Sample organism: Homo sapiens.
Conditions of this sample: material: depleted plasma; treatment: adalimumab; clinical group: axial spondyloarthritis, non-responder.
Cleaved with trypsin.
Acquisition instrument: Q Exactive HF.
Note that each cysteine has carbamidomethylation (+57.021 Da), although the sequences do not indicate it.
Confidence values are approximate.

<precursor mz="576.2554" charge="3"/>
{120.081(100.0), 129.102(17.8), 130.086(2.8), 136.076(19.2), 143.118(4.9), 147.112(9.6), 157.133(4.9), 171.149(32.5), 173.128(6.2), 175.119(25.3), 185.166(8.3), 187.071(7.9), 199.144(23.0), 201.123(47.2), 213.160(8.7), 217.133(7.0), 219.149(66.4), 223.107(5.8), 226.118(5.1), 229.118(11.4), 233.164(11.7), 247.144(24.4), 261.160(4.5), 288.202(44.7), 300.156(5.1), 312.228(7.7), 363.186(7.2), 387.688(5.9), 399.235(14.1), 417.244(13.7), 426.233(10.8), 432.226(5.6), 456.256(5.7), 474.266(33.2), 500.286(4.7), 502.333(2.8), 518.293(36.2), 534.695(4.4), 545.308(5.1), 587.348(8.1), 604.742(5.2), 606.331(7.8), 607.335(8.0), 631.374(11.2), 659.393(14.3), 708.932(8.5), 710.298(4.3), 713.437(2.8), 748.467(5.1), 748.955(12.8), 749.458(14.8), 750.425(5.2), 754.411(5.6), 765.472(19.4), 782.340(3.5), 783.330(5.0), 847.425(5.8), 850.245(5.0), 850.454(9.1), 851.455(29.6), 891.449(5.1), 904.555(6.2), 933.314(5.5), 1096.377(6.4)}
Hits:
* VFLDCCNYITELR plus an aluminium ion in place of three protons (+23.958 Da), site not determined, good, 90%
From protein: Complement C3 (C3, P01024); Taxon: Homo sapiens
Fragment matches: 175.119 -> y1; 288.202 -> y2; 417.244 -> y3; 518.293 -> y4; 631.374 -> y5; 247.144 -> b2; 933.314 -> b7; 1096.377 -> b8; 399.235 -> y3-H2O; 500.286 -> y4-H2O; 891.449 -> y7-NH3; 219.149 -> a2; 233.164 -> int FL-CO; 261.160 -> int FL; 120.081 -> imm(F); 136.076 -> imm(Y)